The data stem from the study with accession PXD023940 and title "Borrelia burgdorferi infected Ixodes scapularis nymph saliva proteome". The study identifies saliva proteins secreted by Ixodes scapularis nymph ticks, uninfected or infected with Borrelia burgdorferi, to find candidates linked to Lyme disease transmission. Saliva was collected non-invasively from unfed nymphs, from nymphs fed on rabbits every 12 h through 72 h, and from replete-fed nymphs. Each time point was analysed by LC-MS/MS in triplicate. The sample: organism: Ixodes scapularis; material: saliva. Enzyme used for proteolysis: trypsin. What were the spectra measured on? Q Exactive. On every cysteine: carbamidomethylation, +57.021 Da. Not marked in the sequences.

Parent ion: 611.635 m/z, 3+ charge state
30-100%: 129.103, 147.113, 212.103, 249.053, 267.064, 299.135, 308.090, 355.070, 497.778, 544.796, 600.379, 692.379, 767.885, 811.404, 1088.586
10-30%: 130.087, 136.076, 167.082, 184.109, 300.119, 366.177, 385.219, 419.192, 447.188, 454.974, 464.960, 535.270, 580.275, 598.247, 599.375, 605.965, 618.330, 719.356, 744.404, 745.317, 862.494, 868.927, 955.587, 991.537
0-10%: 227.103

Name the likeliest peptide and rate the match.
PNSPSDFPEGLGHITHK (confidence 99%)

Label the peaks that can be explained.
| m/z | ion |
|---|---|
| 129.103 | y1-H2O+ |
| 130.087 | y1-NH3+ |
| 147.113 | y1+ |
| 184.109 | a2+ |
| 212.103 | b2+ |
| 227.103 | int PE |
| 299.135 | b3+ |
| 300.119 | int PSD |
| 385.219 | y3+ |
| 447.188 | int PSDF |
| 544.796 | y10++ |
| 598.247 | b6+ |
| 605.965 | precursor-NH3+++ |
| 618.330 | y11++ |
| 692.379 | y6+ |
| 719.356 | y13++ |
| 745.317 | b7+ |
| 767.885 | y14++ |
| 811.404 | y15++ |
| 862.494 | y8+ |
| 991.537 | y9+ |
| 1088.586 | y10+ |

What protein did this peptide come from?
Putative lysosomal acid phosphatase (A0A4D5S8C1, Ixodes scapularis), residues 117 to 133 (not unique: other genes encoding it, 1).

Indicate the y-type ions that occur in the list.
y1, y3, y6, y8, y9, y10, y11, y13, y14 and y15.